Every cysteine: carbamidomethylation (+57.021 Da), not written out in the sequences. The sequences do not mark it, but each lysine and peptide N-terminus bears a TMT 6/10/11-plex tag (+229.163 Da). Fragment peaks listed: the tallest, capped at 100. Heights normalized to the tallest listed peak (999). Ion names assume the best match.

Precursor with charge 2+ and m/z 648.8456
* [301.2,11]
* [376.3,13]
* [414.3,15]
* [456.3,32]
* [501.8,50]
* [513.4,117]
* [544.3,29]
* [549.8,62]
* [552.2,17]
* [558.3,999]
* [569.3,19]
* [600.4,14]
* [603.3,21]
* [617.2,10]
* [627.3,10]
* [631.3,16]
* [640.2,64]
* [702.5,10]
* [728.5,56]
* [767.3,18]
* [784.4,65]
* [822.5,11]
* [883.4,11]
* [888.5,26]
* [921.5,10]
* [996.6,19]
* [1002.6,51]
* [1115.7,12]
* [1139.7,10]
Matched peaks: 301.2 -> b1, 414.3 -> b2, 513.4 -> b3, 600.4 -> b4, 728.5 -> b5, 784.4 -> y6, 888.5 -> b6, 1002.6 -> b7, 1115.7 -> b8
Sequences that fit:
- ALVSQCNLY	99%
Modifications: only the fixed ones
Chemical formula: C54[13C]4H94N13[15N]O17S
Calculated mass: 1295.6747 Da
Precursor error: +1.5 ppm
Explained intensity: 20%
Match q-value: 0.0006
Protein match: Cysteine--tRNA ligase, cytoplasmic (CARS1, P49589)
Species: Homo sapiens
Observed mass: 1295.677 Da
Specificity: one end was not made by the enzyme
Residues the ladder does not order: none

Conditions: Organism of origin: Homo sapiens. Sample details: run type: fraction series; strain: Jurkat; material: cells; health: T-cell acute lymphoblastic leukemia cell line; time: 4 hours; tmt channels: vehicle (DMSO) x3, ALV1 1 µM, ALV2 1 µM; fraction: 7. Protein digestion was performed with trypsin. Mass spectrometer: Orbitrap Fusion Lumos. Fragmentation method: CID. The fragment scans are low resolution (about ±0.5 m/z).